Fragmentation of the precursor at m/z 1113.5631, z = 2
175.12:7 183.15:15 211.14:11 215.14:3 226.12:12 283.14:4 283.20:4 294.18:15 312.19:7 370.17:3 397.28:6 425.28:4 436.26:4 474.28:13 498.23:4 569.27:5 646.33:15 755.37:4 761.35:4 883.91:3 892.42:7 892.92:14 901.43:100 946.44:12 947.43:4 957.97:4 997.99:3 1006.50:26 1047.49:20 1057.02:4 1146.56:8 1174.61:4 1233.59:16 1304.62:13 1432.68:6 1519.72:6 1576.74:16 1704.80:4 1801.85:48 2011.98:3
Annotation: {"y17++": 901.43, "y17": 1801.85, "y19++": 1006.50, "y9": 1047.49, "y15": 1576.74, "y11": 1233.59, "b3-H2O": 294.18, "int PL-CO": 183.15, "y5": 646.33, "y17-NH3++": 892.92, "y12": 1304.62, "y3": 474.28, "y8": 946.44, "int PQ": 226.12, "int PL": 211.14, "y10": 1146.56, "y17-H2O++": 892.42, "y1": 175.12, "b3": 312.19, "y14": 1519.72, "a4": 397.28, "y13": 1432.68, "int PQGSQA": 569.27, "int PQGSQ": 498.23, "b4": 425.28, "y6": 761.35, "y18++": 957.97, "y20++": 1057.02, "y16": 1704.80, "int PQG": 283.14, "int PLPQ": 436.26, "y19": 2011.98, "int PQGS": 370.17, "y19-NH3++": 997.99, "b2": 215.14}
Assignment: LTPLPQGSQASVTGQDGDWLR 99%
PTMs: none | Elemental formula: C96H152N28O33 | Calculated monoisotopic mass: 2225.1077 Da | Intensity explained: 96% | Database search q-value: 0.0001 | From protein: N-acetylmuramoyl-L-alanine amidase (amiA, P73581)

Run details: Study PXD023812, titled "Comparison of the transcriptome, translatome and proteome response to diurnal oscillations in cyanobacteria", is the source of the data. The sample is from Synechocystis sp. PCC 6803 substr. GT-I. Enzyme used for proteolysis: trypsin. The peptide ions were fragmented by HCD; the mass spectrometer was Q Exactive HF.